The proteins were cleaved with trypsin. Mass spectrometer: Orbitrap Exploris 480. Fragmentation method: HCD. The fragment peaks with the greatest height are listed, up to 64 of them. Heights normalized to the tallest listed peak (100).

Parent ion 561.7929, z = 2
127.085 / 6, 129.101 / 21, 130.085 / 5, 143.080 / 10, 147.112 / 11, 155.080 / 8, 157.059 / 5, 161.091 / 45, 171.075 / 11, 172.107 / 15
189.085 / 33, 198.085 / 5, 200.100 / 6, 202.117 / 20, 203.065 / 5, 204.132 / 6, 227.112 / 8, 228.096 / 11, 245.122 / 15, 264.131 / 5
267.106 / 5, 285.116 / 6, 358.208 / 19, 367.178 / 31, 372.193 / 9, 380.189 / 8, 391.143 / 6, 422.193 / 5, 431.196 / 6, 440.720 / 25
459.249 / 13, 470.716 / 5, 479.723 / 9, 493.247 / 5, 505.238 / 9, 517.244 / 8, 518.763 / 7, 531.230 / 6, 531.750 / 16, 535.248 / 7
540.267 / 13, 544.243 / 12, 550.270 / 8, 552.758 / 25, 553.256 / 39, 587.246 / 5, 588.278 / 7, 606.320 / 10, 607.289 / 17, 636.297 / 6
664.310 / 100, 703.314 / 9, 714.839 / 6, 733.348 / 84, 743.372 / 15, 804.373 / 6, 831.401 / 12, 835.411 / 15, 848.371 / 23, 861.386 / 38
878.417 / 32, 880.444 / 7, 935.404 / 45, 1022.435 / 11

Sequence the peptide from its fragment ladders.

The neutral mass is 1121.571 Da for the 2+ precursor at m/z 561.7929.

Take water plus a proton (19.018) as the start and read the y series from the C-terminus:
y1 147.112: +128.094 = K
y2 204.132: +57.020 = G
y4 358.208: +154.076 = possibly G + P
y5 459.249: +101.041 = T
y6 606.320: +147.071 = F
y7 743.372: +137.052 = H
y8 880.444: +137.072 = H
The whole peptide (MH+) lies 242.13 above the last y ion, matching possibly E + L/I, or K + N

With a proton (1.007) as the starting point, the b ladder from the N-terminus reads:
b 380.189: +379.182 = residues left unassigned
b 517.244: +137.055 = H
b 664.310: +147.066 = F

From these steps alone: {242.13}HHFT{154.076}GK.

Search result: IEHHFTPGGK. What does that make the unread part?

The gap of 242.13 is IE, calculated 242.127.
The gap of 154.076 is PG, calculated 154.074.
Calculated mass 1121.562 Da; observed 1121.571 Da.

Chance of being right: 0.90
Peak labels:
129.101	y1-H2O
130.085	y1-NH3
147.112	y1
204.132	y2
358.208	y4
372.193	y7 2+
380.189	b3
440.720	y8 2+
459.249	y5
479.723	b9-H2O 2+
505.238	y9 2+
517.244	b4
606.320	y6
664.310	b5
743.372	y7
880.444	y8
Likely interfering peptide: TSSDPTC[+57.0215]VEK (2+, m/z 562.25): b2 189.085, b4 391.143, y4 535.248, y5 636.297, y6 733.348, y7 848.371, y8 935.404, y9 1022.435